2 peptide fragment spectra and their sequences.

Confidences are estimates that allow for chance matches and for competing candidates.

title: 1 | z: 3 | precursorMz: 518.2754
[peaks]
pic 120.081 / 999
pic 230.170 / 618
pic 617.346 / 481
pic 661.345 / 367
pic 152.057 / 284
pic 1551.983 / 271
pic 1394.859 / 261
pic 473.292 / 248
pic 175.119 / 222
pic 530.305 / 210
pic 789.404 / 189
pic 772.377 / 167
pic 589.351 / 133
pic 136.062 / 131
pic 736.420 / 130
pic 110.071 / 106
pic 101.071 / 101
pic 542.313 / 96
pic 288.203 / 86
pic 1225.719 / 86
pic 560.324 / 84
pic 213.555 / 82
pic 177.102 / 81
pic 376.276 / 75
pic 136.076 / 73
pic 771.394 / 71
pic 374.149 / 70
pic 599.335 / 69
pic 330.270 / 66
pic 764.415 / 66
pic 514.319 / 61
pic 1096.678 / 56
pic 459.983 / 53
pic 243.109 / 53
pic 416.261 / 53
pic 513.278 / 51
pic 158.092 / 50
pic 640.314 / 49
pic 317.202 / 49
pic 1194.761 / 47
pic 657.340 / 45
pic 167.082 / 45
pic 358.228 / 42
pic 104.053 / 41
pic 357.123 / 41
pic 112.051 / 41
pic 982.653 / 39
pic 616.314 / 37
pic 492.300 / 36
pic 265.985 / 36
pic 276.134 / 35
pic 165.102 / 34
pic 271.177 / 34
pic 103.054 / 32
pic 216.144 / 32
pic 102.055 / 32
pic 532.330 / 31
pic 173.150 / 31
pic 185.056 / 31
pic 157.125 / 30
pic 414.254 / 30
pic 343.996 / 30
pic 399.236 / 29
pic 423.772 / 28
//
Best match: K(tmt)DSGFQMNQLR (fairly high, 95%)
Modified residues: a TMT 6/10/11-plex tag on K1; Monoisotopic mass: 1551.8031 Da; Bond coverage: 9 of 10; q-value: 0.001; Neutral mass: 1551.804 Da
Peak annotations: 120.081 (Imm-F), 230.170 (tag ion), 617.346 (b(4)), 661.345 (y(5)), 473.292 (b(2)), 175.119 (y(1)), 530.305 (y(4)), 789.404 (y(6)), 772.377 (y(6)-NH3), 589.351 (a(4)), 736.420 (a(5)), 101.071 (Imm-Q), 542.313 (b(3)-H2O), 288.203 (y(2)), 560.324 (b(3)), 374.149 (internal QMN), 599.335 (b(4)-H2O), 330.270 (a(1)), 764.415 (b(5)), 243.109 (internal NQ), 416.261 (y(3)), 513.278 (y(4)-NH3), 158.092 (y(1)-NH3), 104.053 (Imm-M), 276.134 (internal FQ), 271.177 (y(2)-NH3), 532.330 (a(3)), 399.236 (y(3)-NH3)

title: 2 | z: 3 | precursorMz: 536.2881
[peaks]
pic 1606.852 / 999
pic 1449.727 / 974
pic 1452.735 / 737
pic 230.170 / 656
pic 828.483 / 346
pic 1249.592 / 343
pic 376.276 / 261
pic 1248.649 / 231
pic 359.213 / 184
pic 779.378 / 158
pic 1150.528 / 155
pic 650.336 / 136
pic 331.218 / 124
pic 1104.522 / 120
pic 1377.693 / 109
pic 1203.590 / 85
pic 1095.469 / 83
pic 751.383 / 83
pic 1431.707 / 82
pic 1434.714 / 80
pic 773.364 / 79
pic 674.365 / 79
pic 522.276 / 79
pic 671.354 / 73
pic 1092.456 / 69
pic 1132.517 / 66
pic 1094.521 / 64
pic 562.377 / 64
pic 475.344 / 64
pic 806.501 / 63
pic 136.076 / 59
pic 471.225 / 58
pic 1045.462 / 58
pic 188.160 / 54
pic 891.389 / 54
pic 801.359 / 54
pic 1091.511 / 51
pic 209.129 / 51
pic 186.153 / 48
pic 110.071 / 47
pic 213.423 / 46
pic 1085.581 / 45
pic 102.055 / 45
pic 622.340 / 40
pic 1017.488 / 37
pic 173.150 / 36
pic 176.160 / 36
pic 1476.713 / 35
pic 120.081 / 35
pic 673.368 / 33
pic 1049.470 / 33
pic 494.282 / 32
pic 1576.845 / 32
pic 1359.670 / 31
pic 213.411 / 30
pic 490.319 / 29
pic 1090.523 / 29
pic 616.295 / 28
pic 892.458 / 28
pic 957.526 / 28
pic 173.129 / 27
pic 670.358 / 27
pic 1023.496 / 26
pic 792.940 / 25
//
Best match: (tmt)-EYQELMSVK(tmt) plus a sodium ion in place of a proton (+21.982 Da), site not determined (fairly high, 90%)
Neutral mass: 1605.842 Da
Peak annotations: 1606.852 (parent), 230.170 (tag ion), 376.276 (y(1)), 1248.649 (y(8)), 359.213 (b(1)), 650.336 (b(3)), 331.218 (a(1)), 1104.522 (a(7)), 773.364 (a(4)), 522.276 (b(2)), 1132.517 (b(7)), 562.377 (y(3)), 475.344 (y(2)), 806.501 (y(5)), 136.076 (Imm-Y), 801.359 (b(4)), 1085.581 (y(7)), 102.055 (Imm-E), 622.340 (a(3)), 494.282 (a(2)), 957.526 (y(6))

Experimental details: The sample was prepared from Homo sapiens. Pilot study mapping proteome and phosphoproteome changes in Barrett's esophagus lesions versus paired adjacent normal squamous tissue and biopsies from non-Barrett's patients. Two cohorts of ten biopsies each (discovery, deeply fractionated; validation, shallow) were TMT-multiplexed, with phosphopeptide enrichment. Digestion enzyme: trypsin. Spectra were acquired on Q Exactive HF-X. Where isotope peaks gave a fragment's charge, it was converted to its singly charged m/z.